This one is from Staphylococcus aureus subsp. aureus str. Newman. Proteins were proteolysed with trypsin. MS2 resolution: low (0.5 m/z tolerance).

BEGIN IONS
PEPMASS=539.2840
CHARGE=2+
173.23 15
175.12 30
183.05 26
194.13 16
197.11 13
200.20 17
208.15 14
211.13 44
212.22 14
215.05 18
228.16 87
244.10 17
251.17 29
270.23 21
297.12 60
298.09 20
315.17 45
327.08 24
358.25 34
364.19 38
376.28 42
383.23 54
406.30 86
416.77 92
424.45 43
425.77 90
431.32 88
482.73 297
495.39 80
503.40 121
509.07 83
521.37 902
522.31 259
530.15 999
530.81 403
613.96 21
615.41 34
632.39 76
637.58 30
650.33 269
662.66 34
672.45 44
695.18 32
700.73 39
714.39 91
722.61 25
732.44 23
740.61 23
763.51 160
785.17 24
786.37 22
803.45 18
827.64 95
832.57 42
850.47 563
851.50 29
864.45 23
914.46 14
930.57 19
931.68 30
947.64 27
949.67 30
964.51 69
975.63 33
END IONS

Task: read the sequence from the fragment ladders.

For precursor m/z 539.2840 and charge 2+: neutral mass 1076.553 Da.

y ions: C-terminus first, starting mass water plus a proton (19.018):
y ion 406.30: +387.28 = a gap, left open
y ion 521.37: +115.07 = D
y ion 650.33: +128.96 = E
y ion 763.51: +113.18 = L/I
y ion 850.47: +86.96 = S
y ion 964.51: +114.04 = N
Spacing between the final y ion and MH+: 113.05 = L/I

b series, N-terminal end first, starting from the mass of a proton (1.007):
b2 228.16: +227.15 = tentatively A + R, or K/Q + V, or L/I + N, order unknown
b3 315.17: +87.01 = S
b ion 672.45: +357.28 = a gap, left open
b ion 803.45: +131.00 = M
The last b ion falls 256.10 short of MH+ minus water, which corresponds to tentatively K/Q + K/Q

What the steps support is LNSLEDM{256.10}; they leave the rest open. Read L as L or I.

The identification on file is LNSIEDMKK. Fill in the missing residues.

Gap 256.10 -> KK (256.190)
Calculated mass 1076.554 Da; observed 1076.553 Da.

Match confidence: high, 99%
Explained peaks: {"406.30": "y3 +MKK", "521.37": "y4 +D", "650.33": "y5 +E", "763.51": "y6 +I", "850.47": "y7 +S", "425.77": "y7(2+)", "964.51": "y8 +N", "482.73": "y8(2+)", "228.16": "b2 +LN", "315.17": "b3 +S", "672.45": "b6 +IED", "803.45": "b7 +M", "503.40": "y4-H2O", "632.39": "y5-H2O", "416.77": "y7-H2O(2+)", "211.13": "b2-NH3", "297.12": "b3-H2O", "914.46": "b8-NH3", "200.20": "a2", "530.15": "precursor-H2O(2+)", "522.31": "y4 isotope", "851.50": "y7 isotope"}